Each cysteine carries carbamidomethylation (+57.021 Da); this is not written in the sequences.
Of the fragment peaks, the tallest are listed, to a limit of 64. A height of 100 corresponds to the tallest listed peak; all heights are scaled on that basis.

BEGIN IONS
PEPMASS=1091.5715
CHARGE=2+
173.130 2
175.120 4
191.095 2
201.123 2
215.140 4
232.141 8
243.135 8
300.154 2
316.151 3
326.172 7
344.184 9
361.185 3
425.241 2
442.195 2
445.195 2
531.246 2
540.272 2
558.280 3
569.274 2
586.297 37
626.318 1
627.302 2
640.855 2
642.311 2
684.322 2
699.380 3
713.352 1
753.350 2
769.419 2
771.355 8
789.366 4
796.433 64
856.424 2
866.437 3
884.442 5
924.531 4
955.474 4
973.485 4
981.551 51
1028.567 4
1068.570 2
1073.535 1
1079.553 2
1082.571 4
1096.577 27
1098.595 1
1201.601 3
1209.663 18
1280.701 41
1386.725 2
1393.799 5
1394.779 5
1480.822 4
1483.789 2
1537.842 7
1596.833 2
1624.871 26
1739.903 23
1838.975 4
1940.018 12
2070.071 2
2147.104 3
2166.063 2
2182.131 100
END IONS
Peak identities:
precursor	2182.131
y7	796.433
y9	981.551
y12	1280.701
y5	586.297
y10	1096.577
y16	1624.871
y17	1739.903
y11	1209.663
y19	1940.018
b3	344.184
b8-H2O	771.355
b2	243.135
y2	232.141
y15	1537.842
b3-H2O	326.172
b9-H2O	884.442
y13	1393.799
y14	1480.822
b10-H2O	955.474
y8	924.531
y1	175.120
a2	215.140
y18	1838.975
precursor-H2O++	1082.571
b8	789.366
b10	973.485
internal TVD	316.151
b5	558.280
b12	1201.601
y3	361.185
y6	699.380
internal TV-CO	173.130
b5-H2O	540.272
b4-H2O	425.241
b7-H2O	684.322
internal TV	201.123
b6-H2O	627.302
y15++	769.419
internal AID	300.154
y5-NH3	569.274
b11-H2O	1068.570
y12++	640.855
b14	1386.725
internal ETVD	445.195
y10-NH3	1079.553
Likeliest peptide: LETVDSGSIAIDGKPLPQEGR - almost certain
Mods: none
Matched intensity: 93%
Bonds covered: 18 of 20
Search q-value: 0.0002
From protein: Glutamine transport ATP-binding protein GlnQ (glnQ4, A0ABY3YYH6)
Protein positions: 69-89
Protein's organism: Streptomyces rimosus
Precursor neutral mass: 2181.128 Da
Stretches of unproven order: L1-E2, P17-Q18

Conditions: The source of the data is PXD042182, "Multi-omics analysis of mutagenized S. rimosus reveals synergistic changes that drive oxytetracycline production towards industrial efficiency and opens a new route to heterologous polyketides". The analysed material came from Streptomyces rimosus subsp. rimosus. Conditions of this sample: material: cells. Cleavage enzyme: trypsin. Tandem mass spectra were obtained on Q Exactive HF. Fragments with a clear isotope pattern were recalculated as singly charged ions.